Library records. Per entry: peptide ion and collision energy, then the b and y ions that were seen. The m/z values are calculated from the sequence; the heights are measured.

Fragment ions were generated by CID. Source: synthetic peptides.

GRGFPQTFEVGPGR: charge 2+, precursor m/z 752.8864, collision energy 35
	214.13 -> 2 "b2+"
	271.15 -> 3 "b3+"
	329.19 -> 5 "y3+"
	381.20 -> 3 "y7++"
	386.21 -> 20 "y4+"
	418.22 -> 9 "b4+"
	431.72 -> 1 "y8++"
	446.23 -> 2 "b8++"
	485.28 -> 77 "y5+"
	495.75 -> 2 "y9++"
	510.75 -> 4 "b9++"
	515.27 -> 6 "b5+"
	544.28 -> 20 "y10++"
	560.28 -> 1 "b10++"
	588.79 -> 4 "b11++"
	614.33 -> 15 "y6+"
	617.81 -> 7 "y11++"
	637.32 -> 5 "b12++"
	643.33 -> 12 "b6+"
	646.33 -> 3 "y12++"
	665.83 -> 5 "b13++"
	724.38 -> 17 "y13++"
	744.38 -> 100 "b7+"
	761.39 -> 13 "y7+"
	862.44 -> 20 "y8+"
	891.45 -> 11 "b8+"
	990.50 -> 5 "y9+"
	1020.49 -> 75 "b9+"
	1087.55 -> 68 "y10+"
	1119.56 -> 32 "b10+"
	1176.58 -> 21 "b11+"
	1234.62 -> 7 "y11+"
	1273.63 -> 3 "b12+"
	1291.64 -> 38 "y12+"
	1330.65 -> 11 "b13+"

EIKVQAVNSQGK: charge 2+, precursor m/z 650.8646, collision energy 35
	371.23 -> 7 "b3+"
	419.22 -> 13 "y4+"
	470.30 -> 33 "b4+"
	529.80 -> 87 "y10++"
	533.27 -> 40 "y5+"
	549.30 -> 7 "b10++"
	577.81 -> 20 "b11++"
	586.34 -> 100 "y11++"
	598.36 -> 13 "b5+"
	632.34 -> 87 "y6+"
	703.37 -> 47 "y7+"
	768.46 -> 7 "b7+"
	831.43 -> 80 "y8+"
	882.50 -> 13 "b8+"
	930.50 -> 67 "y9+"
	1058.60 -> 13 "y10+"
	1154.62 -> 13 "b11+"

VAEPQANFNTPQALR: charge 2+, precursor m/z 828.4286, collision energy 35
	288.20 -> 1 "y2+"
	359.24 -> 2 "y3+"
	584.35 -> 22 "y5+"
	596.30 -> 4 "b6+"
	678.85 -> 100 "y12++"
	685.40 -> 6 "y6+"
	710.35 -> 2 "b7+"
	743.38 -> 7 "y13++"
	778.89 -> 1 "y14++"
	799.44 -> 8 "y7+"
	857.42 -> 2 "b8+"
	946.51 -> 7 "y8+"
	971.46 -> 3 "b9+"
	1060.55 -> 9 "y9+"
	1072.51 -> 8 "b10+"
	1131.59 -> 6 "y10+"
	1356.70 -> 3 "y12+"
	1481.74 -> 3 "b14+"